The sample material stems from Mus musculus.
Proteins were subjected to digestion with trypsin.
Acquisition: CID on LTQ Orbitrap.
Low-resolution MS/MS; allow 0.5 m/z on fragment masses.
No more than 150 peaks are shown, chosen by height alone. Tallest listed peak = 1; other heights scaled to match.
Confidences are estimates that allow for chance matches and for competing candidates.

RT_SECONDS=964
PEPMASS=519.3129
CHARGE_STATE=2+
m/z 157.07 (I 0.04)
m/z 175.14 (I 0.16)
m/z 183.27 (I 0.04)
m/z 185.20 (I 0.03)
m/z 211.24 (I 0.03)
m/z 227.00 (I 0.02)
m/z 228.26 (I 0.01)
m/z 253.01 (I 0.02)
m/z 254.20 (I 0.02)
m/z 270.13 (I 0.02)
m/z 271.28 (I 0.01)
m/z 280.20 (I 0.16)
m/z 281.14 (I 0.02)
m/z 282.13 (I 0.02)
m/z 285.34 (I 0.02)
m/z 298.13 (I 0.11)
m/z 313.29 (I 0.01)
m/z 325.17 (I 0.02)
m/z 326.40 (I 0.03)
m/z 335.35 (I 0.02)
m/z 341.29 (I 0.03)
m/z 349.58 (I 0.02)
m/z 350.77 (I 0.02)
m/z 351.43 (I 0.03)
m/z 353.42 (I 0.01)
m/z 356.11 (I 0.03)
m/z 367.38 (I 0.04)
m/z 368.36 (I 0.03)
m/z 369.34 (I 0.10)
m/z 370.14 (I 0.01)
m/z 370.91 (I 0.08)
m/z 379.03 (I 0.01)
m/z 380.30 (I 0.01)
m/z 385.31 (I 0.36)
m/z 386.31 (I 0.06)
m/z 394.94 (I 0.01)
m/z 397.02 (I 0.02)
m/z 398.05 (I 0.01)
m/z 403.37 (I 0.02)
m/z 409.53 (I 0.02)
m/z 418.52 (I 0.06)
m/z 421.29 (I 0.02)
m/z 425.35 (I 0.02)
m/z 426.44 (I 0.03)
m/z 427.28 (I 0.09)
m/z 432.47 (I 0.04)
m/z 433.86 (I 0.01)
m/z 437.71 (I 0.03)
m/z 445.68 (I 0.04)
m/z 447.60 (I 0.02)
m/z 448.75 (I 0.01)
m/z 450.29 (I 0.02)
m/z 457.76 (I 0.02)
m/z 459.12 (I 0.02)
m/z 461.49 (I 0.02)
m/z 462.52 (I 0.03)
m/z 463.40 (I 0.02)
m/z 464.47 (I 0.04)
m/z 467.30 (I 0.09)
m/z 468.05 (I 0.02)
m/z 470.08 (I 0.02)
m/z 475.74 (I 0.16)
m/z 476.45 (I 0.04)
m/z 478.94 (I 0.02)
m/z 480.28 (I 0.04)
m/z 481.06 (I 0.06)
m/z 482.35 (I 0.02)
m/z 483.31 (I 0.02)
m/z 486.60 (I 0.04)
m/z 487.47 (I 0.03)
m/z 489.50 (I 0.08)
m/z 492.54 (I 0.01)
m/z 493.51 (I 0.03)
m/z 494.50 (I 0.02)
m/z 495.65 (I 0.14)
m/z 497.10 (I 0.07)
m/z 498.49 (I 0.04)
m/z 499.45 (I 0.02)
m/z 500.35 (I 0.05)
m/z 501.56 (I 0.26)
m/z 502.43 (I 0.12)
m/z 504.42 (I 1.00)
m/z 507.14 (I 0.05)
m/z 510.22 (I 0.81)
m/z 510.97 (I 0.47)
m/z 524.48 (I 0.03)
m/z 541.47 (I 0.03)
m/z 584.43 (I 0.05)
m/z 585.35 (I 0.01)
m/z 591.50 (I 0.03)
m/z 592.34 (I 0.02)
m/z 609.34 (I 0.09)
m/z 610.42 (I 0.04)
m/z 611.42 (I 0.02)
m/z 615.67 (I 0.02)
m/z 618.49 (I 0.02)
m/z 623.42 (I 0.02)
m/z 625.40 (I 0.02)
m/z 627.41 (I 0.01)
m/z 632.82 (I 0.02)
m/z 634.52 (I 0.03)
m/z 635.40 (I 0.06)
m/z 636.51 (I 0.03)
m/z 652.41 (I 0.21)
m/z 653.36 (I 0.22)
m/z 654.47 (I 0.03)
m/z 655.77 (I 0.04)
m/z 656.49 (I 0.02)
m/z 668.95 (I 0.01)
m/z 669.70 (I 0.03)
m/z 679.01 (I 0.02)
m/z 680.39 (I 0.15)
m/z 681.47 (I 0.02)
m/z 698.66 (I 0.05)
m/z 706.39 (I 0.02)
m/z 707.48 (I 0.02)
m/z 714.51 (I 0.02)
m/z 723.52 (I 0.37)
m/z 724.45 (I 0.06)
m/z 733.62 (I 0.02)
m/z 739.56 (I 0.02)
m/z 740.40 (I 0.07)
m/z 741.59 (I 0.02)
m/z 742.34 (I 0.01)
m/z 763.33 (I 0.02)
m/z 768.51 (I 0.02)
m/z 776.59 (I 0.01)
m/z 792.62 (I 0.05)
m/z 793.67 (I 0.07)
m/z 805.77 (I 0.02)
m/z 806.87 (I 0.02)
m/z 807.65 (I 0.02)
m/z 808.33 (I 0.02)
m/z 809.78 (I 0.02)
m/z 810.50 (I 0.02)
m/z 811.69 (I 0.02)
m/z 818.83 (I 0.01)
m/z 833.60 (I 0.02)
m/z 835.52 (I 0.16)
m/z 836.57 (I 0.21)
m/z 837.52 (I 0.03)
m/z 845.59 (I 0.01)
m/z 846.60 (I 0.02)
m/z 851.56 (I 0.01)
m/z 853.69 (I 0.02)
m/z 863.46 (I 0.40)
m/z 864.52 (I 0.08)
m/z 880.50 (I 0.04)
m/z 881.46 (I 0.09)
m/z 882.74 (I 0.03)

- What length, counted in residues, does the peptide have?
  9 residues in total.

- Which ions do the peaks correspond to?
  y1	175.14
b2	185.20
b3-H2O	280.20
b3	298.13
b4	369.34
b4 13C	370.14
y6 2+	370.91
y3	385.31
y3 13C	386.31
y7 2+	427.28
y8 2+	475.74
b5-NH3	480.28
precursor-H2O 2+	510.22
b6-H2O	635.40
b6-H2O 13C	636.51
y5-NH3	652.41
b6	653.36
b6 13C	654.47
y6	740.40
y6 13C	741.59
a8 or y7-H2O	835.52
y7-NH3	836.57
y7-NH3 13C	837.52
b8	863.46
b8 13C	864.52

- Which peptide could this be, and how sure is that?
  SPLAQRPLR (99%)

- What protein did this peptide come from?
  Voltage-dependent T-type calcium channel subunit alpha (Cacna1g, Q5SUF7), residues 2128 to 2136.